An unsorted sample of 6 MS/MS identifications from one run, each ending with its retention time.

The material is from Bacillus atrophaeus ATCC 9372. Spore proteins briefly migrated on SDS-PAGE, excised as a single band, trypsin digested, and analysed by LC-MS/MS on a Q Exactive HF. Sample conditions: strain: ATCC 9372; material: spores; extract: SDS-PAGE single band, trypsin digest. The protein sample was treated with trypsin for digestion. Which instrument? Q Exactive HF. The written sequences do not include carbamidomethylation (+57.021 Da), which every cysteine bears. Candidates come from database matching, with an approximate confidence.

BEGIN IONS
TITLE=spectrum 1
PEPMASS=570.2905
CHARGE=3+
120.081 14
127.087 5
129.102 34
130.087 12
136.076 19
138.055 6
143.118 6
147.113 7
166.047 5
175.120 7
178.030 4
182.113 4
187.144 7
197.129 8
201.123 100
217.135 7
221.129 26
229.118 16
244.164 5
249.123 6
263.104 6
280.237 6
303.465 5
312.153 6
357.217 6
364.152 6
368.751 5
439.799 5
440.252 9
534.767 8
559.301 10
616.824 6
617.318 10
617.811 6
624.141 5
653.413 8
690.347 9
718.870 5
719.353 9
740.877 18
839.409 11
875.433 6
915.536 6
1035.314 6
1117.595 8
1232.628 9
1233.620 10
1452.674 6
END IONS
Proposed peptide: DITFDSDYVKQHLK
ID confidence: 0.99
Marked peaks:
201.123 a2
129.102 y1-H2O
221.129 int(TF-CO)
136.076 imm. Y
740.877 y12(2+)
229.118 b2
120.081 imm. F
130.087 y1-NH3
559.301 y9(2+)
690.347 y11(2+)
1232.628 y10
1117.595 y9
653.413 y5
147.113 y1
915.536 y7
616.824 y10(2+)
312.153 b3-H2O
364.152 int(TFD)
249.123 int(TF)
263.104 int(FD)
RT: 79.5 min

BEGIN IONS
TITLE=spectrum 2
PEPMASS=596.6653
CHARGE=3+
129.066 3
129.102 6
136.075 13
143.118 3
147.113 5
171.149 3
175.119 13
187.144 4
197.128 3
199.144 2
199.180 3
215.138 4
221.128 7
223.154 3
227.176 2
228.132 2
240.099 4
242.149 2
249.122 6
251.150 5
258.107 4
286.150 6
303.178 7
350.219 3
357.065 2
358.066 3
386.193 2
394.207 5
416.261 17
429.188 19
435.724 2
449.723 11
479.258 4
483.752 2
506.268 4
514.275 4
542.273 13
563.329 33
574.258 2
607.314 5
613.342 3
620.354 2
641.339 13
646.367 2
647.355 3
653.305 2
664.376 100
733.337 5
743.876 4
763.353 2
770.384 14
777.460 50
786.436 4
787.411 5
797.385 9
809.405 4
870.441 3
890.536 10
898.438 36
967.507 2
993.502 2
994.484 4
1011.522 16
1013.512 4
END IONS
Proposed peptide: YQHIVEQIITFIQR
ID confidence: 0.99
Marked peaks:
664.376 y5
777.460 y6
898.438 b7
563.329 y4
429.188 b3
416.261 y3
1011.522 b8
770.384 b6
641.339 b5
175.119 y1
136.075 imm. Y
542.273 b4
449.723 b7(2+)
890.536 y7
303.178 y2
221.128 int(TF-CO)
286.150 y2-NH3
249.122 int(TF)
251.150 int(HI)
215.138 int(IT)
994.484 b8-NH3
514.275 a4
479.258 int(HIVE)
506.268 b8(2+)
240.099 int(EQ-H2O)
258.107 int(EQ)
187.144 int(IT-CO)
870.441 a7
197.128 int(IT-H2O)
199.180 int(II-CO)
223.154 int(HI-CO)
647.355 y5-NH3
613.342 a5
350.219 int(HIV)
646.367 y5-H2O
993.502 b8-H2O
227.176 int(II)
242.149 int(QI)
RT: 111.9 min

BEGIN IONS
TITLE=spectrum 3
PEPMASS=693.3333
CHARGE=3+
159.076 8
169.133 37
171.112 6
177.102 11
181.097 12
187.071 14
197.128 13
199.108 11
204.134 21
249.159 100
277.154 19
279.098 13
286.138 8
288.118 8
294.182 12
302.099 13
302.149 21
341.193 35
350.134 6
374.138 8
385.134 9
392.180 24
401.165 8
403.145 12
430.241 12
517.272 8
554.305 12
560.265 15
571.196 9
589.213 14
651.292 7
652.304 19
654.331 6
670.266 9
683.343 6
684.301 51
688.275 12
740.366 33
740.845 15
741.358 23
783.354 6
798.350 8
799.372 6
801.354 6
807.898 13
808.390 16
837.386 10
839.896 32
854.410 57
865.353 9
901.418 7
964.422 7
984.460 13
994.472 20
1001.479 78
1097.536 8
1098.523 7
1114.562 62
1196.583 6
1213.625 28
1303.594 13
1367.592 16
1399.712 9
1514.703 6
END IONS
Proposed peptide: LYDATDGEVLFNGENVHGK
ID confidence: 0.99
Marked peaks:
249.159 a2
1001.479 y9
1114.562 y10
854.410 y8
341.193 y3
740.366 y7
1213.625 y11
392.180 b3
204.134 y2
277.154 b2
808.390 y15(2+)
187.071 int(DA)
984.460 y9-NH3
302.099 int(DGE)
279.098 int(YD)
554.305 y5
403.145 int(DATD)
837.386 y8-NH3
865.353 b8
1399.712 y13
288.118 int(DAT)
1097.536 y10-NH3
286.138 int(GEV)
401.165 int(DGEV)
159.076 int(DA-CO)
901.418 y17(2+)
964.422 b9
1514.703 y14
799.372 y15-H2O(2+)
350.134 int(YDA)
683.343 y6
RT: 81.7 min

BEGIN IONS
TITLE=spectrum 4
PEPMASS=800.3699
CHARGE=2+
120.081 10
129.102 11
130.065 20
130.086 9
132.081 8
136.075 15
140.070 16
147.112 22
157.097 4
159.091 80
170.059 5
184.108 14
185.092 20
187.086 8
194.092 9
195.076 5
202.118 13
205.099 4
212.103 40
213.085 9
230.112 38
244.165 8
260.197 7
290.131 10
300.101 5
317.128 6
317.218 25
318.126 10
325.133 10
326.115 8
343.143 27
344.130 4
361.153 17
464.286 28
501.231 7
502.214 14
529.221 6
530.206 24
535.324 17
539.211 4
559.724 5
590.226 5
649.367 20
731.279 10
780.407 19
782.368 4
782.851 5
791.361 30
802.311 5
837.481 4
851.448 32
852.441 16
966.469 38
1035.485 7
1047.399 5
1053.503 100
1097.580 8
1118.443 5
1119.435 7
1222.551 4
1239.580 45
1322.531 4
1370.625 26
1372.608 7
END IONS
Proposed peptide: QTMWSDAMNAFGLK
ID confidence: 0.99
Marked peaks:
1053.503 y10
159.091 imm. W
1239.580 y11
212.103 b2-H2O
230.112 b2
966.469 y9
851.448 y8
791.361 prec-H2O(2+)
464.286 y4
343.143 b3-H2O
1370.625 y12
317.218 y3
530.206 b4-NH3
147.112 y1
649.367 y6
780.407 y7
535.324 y5
361.153 b3
202.118 a2
129.102 y1-H2O
290.131 int(MW-CO)
120.081 imm. F
731.279 b6-H2O
318.126 int(MW)
130.086 y1-NH3
213.085 b2-NH3
1035.485 y10-H2O
260.197 y2
317.128 int(AMN)
529.221 b4-H2O
1118.443 b10-H2O
802.311 b7-H2O
1047.399 b9-H2O
1322.531 b12-H2O
1222.551 y11-NH3
344.130 b3-NH3
205.099 int(FG)
RT: 114.8 min

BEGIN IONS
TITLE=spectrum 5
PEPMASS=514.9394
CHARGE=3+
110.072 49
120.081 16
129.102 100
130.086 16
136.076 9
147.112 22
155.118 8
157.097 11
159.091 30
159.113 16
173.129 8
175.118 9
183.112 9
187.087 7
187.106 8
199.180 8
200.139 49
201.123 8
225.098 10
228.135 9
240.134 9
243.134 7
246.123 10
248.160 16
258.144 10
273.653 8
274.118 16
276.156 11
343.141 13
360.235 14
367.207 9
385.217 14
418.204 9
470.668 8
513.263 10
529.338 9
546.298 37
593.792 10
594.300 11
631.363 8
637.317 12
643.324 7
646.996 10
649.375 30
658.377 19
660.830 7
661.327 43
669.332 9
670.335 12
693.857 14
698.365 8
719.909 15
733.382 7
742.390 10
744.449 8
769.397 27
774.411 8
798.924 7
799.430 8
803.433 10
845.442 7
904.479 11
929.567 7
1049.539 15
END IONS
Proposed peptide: GVLSHGFALDGEGRK
ID confidence: 0.99
Marked peaks:
129.102 a2
110.072 imm. H
661.327 y6
546.298 y5
769.397 b8
147.112 y1
120.081 imm. F
130.086 y1-NH3
1049.539 y10
360.235 y3
693.857 y13(2+)
637.317 y12(2+)
157.097 b2
225.098 int(SH)
593.792 y11(2+)
183.112 int(LS-H2O)
774.411 y7
173.129 int(LS-CO)
273.653 y5(2+)
201.123 int(LS)
698.365 b7
845.442 y8
643.324 y6-H2O
RT: 52.1 min

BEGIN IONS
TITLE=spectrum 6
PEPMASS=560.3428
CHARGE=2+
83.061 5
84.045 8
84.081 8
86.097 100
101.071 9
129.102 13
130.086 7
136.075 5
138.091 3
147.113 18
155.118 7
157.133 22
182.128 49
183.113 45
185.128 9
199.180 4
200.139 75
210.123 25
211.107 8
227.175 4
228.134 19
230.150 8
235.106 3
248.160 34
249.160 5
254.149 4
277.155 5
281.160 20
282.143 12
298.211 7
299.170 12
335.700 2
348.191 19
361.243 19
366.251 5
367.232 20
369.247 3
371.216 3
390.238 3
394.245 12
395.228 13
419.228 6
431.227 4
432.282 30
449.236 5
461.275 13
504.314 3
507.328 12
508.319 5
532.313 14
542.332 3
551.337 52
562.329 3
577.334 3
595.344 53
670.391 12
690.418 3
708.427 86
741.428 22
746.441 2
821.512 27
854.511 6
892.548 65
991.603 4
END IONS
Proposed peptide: QVAILYALTK
ID confidence: 0.99
Marked peaks:
86.097 imm. L/I
708.427 y6
200.139 a2
892.548 y8
595.344 y5
551.337 prec-H2O(2+)
248.160 y2
432.282 y4
821.512 y7
210.123 b2-H2O
157.133 int(AI-CO)
741.428 b7-H2O
281.160 b3-H2O
348.191 int(LYA)
228.134 b2
361.243 y3
147.113 y1
129.102 y1-H2O
395.228 b4-NH3
461.275 int(AILY)
394.245 b4-H2O
670.391 b6-H2O
299.170 b3
282.143 b3-NH3
507.328 b5-H2O
101.071 a1
185.128 int(AI)
230.150 y2-H2O
211.107 b2-NH3
84.081 imm. K-NH3
84.045 imm. Q-NH3
298.211 int(AIL)
130.086 y1-NH3
854.511 b8-H2O
249.160 int(LY-CO)
136.075 imm. Y
277.155 int(LY)
449.236 int(YALT)
227.175 int(IL)
199.180 int(IL-CO)
690.418 y6-H2O
235.106 int(YA)
577.334 y5-H2O
390.238 int(ILY)
RT: 100.9 min